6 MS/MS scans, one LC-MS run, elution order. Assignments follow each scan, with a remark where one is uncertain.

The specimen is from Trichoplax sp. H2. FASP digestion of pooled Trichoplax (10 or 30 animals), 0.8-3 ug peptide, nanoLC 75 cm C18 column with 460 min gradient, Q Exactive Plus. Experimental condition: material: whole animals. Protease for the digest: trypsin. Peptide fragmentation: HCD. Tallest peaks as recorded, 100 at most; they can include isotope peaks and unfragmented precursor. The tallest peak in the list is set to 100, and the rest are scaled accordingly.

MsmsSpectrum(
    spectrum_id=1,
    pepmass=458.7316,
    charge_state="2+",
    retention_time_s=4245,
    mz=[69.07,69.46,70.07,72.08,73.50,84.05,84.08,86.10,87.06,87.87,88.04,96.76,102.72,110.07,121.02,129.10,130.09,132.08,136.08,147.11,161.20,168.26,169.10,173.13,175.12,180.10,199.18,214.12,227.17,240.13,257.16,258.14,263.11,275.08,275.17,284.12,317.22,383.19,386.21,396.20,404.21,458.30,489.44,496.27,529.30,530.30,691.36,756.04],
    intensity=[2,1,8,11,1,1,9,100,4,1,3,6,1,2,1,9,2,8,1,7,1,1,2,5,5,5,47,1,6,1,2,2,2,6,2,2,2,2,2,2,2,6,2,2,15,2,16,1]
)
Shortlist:
1. NC(cam)LPDAVK, probability 25%
Fragment annotation: y1 = 147.11 | y3 = 317.22 | y5 = 529.30 | b2 = 275.08 | y1-H2O = 129.10 | y1-NH3 = 130.09 | a1 = 87.06 | int(PDA) = 284.12 | int(PDAV) = 383.19 | imm. P = 70.07 | imm. V = 72.08 | imm. K-NH3 = 84.08 | imm. L/I = 86.10 | imm. D = 88.04 | y5 13C = 530.30

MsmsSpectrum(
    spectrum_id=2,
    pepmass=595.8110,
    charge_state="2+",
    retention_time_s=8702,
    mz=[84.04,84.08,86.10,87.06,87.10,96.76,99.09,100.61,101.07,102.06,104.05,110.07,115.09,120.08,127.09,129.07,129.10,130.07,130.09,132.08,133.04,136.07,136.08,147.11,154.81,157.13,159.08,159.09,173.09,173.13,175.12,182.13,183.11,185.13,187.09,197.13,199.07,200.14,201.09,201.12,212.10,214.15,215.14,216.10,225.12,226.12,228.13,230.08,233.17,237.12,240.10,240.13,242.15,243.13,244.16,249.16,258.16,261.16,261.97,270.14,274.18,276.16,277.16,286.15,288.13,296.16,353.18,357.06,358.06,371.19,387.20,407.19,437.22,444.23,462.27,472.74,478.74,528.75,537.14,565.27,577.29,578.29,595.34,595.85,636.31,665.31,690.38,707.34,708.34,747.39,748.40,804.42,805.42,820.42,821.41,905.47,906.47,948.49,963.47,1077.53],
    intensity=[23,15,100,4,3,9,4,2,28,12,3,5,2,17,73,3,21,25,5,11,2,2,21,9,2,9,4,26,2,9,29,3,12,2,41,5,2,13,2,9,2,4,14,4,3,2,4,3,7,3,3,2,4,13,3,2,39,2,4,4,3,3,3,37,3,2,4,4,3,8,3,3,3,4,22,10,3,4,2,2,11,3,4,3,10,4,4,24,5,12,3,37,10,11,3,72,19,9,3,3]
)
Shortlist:
1. VWTGGLDSTVR, probability 98%
Calculated monoisotopic mass: 1189.6091 Da
Residues whose order the peaks leave open: V1-W2, S8-T9
Fragment annotation: y1 = 175.12 | y2 = 274.18 | y4 = 462.27 | y5 = 577.29 | y6 = 690.38 | y7 = 747.39 | y8 = 804.42 | y9 = 905.47 | b2 = 286.15 | b3 = 387.20 | a2 = 258.16 | int(TGG) = 216.10 | int(GGL) = 228.13 | imm. L/I = 86.10 | imm. W = 159.09 | imm. L/I 13C = 87.10 | y5 13C = 578.29 | y7 13C = 748.40 | y8 13C = 805.42 | y9 13C = 906.47

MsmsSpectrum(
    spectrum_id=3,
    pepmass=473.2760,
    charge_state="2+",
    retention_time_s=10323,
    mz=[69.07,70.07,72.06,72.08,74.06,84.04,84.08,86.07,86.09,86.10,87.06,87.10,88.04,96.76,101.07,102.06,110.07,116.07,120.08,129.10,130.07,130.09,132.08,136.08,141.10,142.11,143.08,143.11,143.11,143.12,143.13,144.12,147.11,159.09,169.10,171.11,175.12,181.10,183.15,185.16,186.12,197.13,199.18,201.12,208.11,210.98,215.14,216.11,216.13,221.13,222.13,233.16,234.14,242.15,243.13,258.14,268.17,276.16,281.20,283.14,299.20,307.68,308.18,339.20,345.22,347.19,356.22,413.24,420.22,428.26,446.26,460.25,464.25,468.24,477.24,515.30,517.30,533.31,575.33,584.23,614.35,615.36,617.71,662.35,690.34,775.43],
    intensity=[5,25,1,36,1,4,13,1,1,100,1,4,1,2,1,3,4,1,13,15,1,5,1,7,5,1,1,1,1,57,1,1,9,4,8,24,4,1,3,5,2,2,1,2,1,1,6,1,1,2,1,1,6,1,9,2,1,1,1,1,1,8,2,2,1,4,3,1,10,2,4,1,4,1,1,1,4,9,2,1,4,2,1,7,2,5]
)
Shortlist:
1. AVIEIWSK, probability 90%
Calculated monoisotopic mass: 944.5331 Da
Residues whose order the peaks leave open: A1-V2
Fragment annotation: y1 = 147.11 | y2 = 234.14 | y3 = 420.22 | y4 = 533.31 | y5 = 662.35 | y6 = 775.43 | b2 = 171.11 | b4 = 413.24 | y1-H2O = 129.10 | y1-NH3 = 130.09 | y2-H2O = 216.13 | a2 = 143.12 | int(IE-CO) = 215.14 | int(IE) = 243.13 | int(IEI) = 356.22 | imm. V = 72.08 | imm. E-H2O = 84.04 | imm. K-NH3 = 84.08 | imm. L/I = 86.10 | imm. E = 102.06 | imm. W = 159.09 | imm. L/I 13C = 87.10 | a2 13C = 144.12

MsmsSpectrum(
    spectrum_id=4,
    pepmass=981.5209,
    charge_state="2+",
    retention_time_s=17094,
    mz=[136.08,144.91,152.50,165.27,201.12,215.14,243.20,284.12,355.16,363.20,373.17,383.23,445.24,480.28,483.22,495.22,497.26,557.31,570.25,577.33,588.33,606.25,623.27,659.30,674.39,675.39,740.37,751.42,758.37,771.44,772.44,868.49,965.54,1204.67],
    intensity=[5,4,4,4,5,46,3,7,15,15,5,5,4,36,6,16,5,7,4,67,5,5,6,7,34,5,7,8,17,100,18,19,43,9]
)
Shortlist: not identified

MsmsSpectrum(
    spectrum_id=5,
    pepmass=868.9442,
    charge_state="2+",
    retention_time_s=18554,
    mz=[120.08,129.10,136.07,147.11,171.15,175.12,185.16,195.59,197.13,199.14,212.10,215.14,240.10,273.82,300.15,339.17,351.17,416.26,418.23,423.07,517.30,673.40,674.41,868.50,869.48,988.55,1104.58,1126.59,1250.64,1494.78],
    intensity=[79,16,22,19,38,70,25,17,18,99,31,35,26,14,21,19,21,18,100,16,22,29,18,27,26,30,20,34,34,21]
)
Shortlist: unassigned

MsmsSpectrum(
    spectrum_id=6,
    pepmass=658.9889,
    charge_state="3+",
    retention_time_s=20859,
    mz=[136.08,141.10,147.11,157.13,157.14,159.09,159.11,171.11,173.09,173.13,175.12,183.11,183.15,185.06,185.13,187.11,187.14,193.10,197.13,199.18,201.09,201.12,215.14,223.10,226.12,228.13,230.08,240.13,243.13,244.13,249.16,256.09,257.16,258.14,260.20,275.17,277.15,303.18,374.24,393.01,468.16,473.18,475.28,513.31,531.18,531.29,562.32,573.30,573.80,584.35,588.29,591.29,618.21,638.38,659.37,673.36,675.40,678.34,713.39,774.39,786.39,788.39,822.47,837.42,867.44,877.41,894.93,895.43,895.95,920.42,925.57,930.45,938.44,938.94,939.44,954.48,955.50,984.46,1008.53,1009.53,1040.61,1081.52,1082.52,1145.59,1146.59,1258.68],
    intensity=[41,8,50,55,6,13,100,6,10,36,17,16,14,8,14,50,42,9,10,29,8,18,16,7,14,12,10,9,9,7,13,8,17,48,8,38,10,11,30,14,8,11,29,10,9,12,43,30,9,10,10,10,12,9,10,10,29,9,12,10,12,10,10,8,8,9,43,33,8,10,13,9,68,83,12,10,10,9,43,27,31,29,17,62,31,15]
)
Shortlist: no peptide assigned